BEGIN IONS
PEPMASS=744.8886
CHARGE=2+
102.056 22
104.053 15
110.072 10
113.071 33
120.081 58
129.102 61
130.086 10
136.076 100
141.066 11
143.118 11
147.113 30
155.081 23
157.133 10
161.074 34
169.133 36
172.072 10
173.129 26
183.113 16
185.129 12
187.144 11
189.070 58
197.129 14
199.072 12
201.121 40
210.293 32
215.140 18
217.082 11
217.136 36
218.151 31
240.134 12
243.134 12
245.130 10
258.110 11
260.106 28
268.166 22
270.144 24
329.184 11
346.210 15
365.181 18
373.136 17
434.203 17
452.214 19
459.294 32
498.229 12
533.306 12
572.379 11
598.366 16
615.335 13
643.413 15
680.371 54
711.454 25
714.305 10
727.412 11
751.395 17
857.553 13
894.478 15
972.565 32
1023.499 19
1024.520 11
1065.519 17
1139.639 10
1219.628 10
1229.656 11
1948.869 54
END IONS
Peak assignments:
129.102	y1-H2O+
189.070	b2+
201.121	y2-NH3+
161.074	a2+
459.294	y4+
218.151	y2+
147.113	y1+
260.106	b3+
102.056	imm E
373.136	int. DQE
104.053	imm M
643.413	y6+
346.210	y3+
615.335	y11++
857.553	y8+
572.379	y5+
329.184	y3-NH3+
130.086	y1-NH3+
Match: GMADQEITAILQAK, confident, 99%
Modified residues: none | Theoretical neutral mass: 1487.7654 Da | Mass error: -1.8 ppm | Intensity explained: 32% | Residues whose order the peaks leave open: G1-M2, D4-E6, I7-T8

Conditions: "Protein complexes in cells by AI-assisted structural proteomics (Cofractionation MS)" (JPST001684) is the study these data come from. The sample was taken from Bacillus subtilis subsp. subtilis str. 168. Experimental condition: strain: 168. Proteolysis was carried out with trypsin. The instrument was Q Exactive.